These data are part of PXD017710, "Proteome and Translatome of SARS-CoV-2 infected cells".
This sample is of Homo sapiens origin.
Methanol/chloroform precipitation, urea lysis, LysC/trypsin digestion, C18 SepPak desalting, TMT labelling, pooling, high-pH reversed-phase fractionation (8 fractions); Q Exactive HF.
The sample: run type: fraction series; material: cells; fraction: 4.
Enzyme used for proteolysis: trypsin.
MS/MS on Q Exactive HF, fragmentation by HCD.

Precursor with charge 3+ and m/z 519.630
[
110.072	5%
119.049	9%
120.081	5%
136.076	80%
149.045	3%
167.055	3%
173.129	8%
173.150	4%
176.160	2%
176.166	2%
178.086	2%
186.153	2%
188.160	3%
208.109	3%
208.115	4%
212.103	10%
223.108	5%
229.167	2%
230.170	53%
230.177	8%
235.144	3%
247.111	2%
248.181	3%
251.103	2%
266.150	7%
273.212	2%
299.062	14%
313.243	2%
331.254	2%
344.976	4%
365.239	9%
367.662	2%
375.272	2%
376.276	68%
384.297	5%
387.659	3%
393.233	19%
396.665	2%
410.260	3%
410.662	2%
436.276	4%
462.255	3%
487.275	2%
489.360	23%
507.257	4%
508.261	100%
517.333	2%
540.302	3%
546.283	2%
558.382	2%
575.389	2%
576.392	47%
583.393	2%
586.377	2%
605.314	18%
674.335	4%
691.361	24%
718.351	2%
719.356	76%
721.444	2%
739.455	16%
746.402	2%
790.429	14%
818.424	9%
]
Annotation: Y immonium 136.08 | internal PN 212.10 | internal YS-CO 223.11 | cleaved tag 230.17 | internal YS 251.10 | a_1 365.24 | y_1 376.28 | b_1 393.23 | y_2 489.36 | b_2 508.26 | y_3-H2O 558.38 | y_3 576.39 | b_3 605.31 | a_4 691.36 | b_4 719.36 | y_4-H2O 721.44 | y_4 739.46 | a_5 790.43 | b_5 818.42
Top candidate: [TMT6plex]-YDPNVYSIK[TMT6plex] - high
Chemical formula: C67[13C]8H115N13[15N]2O20 | Share of listed intensity explained: 79% | Backbone bonds with an ion: 8 of 8 | Taxon: Homo sapiens | Order not shown by the fragments: none